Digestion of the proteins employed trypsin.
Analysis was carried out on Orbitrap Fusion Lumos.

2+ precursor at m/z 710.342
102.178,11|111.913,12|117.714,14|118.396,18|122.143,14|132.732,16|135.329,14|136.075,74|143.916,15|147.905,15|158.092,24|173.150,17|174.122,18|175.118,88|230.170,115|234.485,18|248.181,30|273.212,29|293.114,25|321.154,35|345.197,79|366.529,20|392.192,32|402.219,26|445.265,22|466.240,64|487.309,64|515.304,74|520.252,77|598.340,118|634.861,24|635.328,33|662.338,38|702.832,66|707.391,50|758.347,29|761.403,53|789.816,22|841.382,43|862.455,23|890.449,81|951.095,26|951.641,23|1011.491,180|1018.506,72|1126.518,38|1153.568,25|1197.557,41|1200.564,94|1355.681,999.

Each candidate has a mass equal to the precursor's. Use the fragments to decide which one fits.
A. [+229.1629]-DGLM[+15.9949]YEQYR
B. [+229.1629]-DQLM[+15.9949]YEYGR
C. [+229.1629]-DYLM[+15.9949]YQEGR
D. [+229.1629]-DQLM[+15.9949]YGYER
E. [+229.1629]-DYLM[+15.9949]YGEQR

[+229.1629]-DGLM[+15.9949]YEQYR, listed as A.

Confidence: 99%
Matched peaks:
ion	m/z
imm. Y	136.075
y1-NH3+	158.092
y1+	175.118
whole tag	230.170
y2-NH3+	321.154
b1+	345.197
b2+	402.219
y3+	466.240
a3+	487.309
b3+	515.304
b4-CH4SO+	598.340
b4+	662.338
y5+	758.347
b5-CH4SO+	761.403
y6-CH4SO+	841.382
b6-CH4SO+	890.449
y8-CH4SO+	1011.491
b7-CH4SO+	1018.506